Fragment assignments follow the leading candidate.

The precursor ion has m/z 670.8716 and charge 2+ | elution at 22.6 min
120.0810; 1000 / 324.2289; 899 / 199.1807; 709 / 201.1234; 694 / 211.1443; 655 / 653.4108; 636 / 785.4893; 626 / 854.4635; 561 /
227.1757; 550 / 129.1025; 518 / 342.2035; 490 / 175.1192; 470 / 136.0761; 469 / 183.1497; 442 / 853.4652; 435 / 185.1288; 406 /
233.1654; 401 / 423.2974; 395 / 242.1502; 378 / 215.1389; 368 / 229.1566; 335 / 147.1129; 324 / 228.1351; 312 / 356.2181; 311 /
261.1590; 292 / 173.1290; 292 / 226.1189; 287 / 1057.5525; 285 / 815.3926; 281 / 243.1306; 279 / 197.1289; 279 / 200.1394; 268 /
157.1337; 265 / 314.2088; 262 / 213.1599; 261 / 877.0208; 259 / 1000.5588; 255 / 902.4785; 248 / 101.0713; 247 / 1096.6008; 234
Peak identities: [(175.1192, "y(1)"), (1057.5525, "y(9)"), (185.1288, "b(2)"), (157.1337, "a(2)"), (120.0810, "F immonium"), (136.0761, "Y immonium")]
ID: IAVFAGALYYPR
Match confidence: high
Could also be: none
Formula: C66H97N15O15
Calculated monoisotopic mass: 1339.7289 Da
Share of listed intensity explained: 17%
Species: Vibrio cholerae
Observed mass: 1339.729 Da

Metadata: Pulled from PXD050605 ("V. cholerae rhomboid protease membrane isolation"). The sample originates from Vibrio cholerae O1 biovar El Tor str. N16961. Digestion was done with trypsin. MS/MS acquired on Orbitrap Fusion Lumos.